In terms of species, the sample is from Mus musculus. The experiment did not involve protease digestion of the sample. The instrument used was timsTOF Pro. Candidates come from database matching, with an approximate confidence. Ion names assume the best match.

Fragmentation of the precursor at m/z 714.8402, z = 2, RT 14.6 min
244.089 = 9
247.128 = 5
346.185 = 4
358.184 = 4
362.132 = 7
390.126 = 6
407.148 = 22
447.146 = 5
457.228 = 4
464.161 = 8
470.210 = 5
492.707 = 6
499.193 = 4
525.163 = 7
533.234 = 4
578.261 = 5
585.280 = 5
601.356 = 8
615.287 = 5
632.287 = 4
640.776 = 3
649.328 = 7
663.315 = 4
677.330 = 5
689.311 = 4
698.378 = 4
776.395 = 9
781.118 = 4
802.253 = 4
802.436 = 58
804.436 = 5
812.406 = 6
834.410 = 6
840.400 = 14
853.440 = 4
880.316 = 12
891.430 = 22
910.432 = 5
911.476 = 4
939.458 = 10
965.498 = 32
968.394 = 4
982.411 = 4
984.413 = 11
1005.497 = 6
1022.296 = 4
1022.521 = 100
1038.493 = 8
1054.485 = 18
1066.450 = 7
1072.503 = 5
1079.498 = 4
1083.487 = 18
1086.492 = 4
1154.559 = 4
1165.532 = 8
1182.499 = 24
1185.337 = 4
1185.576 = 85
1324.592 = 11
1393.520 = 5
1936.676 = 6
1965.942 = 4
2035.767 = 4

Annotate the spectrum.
{"247.128": "y2", "601.356": "y5", "802.436": "y7", "965.498": "y8", "1022.521": "y9", "1185.576": "y10", "244.089": "b2", "407.148": "b3", "984.413": "b8", "492.707": "b8²⁺", "1083.487": "b9", "698.378": "y6-NH3", "1005.497": "y9-NH3", "390.126": "b3-NH3", "447.146": "b4-NH3", "1066.450": "b9-NH3", "533.234": "b9-H2O²⁺", "1165.532": "b10-NH3", "640.776": "b11-NH3²⁺"}

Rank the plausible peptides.
NEYGYSNRVVDL - 99%

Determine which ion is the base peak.
The ion observed at m/z 1022.521 is y9. It represents the last 9 residues (GYSNRVVDL), charge 1+.

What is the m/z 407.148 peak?
The ion at m/z 407.148 is b3, corresponding to the first 3 residues (NEY), charge 1+.

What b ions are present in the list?
b2, b3, b8 and b9.

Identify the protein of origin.
Glyceraldehyde-3-phosphate dehydrogenase, testis-specific (Gapdhs, Q64467), residues 420 to 431 (shared; other genes: 4).